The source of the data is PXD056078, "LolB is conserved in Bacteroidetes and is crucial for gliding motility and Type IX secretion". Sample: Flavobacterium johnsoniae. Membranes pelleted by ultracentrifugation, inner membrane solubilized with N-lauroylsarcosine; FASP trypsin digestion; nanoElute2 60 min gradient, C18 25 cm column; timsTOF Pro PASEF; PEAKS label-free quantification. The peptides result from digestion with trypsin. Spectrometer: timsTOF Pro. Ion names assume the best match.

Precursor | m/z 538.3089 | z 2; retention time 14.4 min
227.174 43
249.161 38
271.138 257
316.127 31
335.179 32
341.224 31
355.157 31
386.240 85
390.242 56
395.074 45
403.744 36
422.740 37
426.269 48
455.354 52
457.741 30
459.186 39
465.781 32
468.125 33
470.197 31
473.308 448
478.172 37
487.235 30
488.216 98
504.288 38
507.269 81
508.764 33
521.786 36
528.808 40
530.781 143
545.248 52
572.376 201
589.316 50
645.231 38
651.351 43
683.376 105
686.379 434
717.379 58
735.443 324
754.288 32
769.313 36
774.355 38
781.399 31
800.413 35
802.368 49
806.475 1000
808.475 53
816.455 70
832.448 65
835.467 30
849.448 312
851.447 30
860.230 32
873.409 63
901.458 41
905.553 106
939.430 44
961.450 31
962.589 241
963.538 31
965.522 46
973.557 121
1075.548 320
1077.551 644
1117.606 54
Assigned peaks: 227.174: b2, 335.179: y6-NH3^2, 390.242: b3, 686.379: y6, 849.448: y7
Match: IIYPEQGKK
Chance of being right: 70%
Other candidates: none of these (30%)
Measured neutral mass: 1074.603 Da
Probable second peptide in the scan: NGVAYVPTKK, charge 2, m/z 538.81; its peaks: 271.138: b3, 473.308: y4, 572.376: y5, 735.443: y6, 806.475: y7